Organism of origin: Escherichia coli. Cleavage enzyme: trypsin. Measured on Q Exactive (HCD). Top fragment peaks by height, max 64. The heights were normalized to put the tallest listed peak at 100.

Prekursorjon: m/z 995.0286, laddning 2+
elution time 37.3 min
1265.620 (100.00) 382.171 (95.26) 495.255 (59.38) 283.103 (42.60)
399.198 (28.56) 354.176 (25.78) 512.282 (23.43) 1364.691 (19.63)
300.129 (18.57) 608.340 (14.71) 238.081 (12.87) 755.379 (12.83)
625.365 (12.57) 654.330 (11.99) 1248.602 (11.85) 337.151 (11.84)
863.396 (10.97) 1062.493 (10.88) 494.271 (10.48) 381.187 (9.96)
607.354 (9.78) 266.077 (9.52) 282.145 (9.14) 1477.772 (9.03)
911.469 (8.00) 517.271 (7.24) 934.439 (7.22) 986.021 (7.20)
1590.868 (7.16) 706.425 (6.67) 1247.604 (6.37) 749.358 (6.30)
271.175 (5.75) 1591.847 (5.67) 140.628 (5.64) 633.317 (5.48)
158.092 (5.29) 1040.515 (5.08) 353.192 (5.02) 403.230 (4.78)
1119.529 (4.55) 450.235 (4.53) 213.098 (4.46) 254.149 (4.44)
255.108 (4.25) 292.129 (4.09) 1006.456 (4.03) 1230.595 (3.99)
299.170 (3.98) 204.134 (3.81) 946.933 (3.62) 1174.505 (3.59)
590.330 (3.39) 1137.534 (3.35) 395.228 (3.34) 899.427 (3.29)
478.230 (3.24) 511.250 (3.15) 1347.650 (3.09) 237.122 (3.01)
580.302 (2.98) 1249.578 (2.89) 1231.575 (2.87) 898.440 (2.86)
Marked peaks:
158.092  a1
204.134  y2
283.103  b2-NH3
300.129  b2
381.187  b3-H2O
382.171  b3-NH3
399.198  b3
403.230  y4
494.271  b4-H2O
495.255  b4-NH3
511.250  internal PQEGV
512.282  b4
517.271  y5
607.354  b5-H2O
608.340  b5-NH3
625.365  b5
633.317  y12^2
654.330  y6
706.425  b6-H2O
755.379  y7
911.469  y9
986.021  precursor-H2O^2
1040.515  y10
1247.604  y12-H2O
1248.602  y12-NH3
1265.620  y12
1364.691  y13
1477.772  y14
1590.868  y15
Best match: (+57.02)-QNVLLVPQEGVTHNAQGK (long shot, 30%)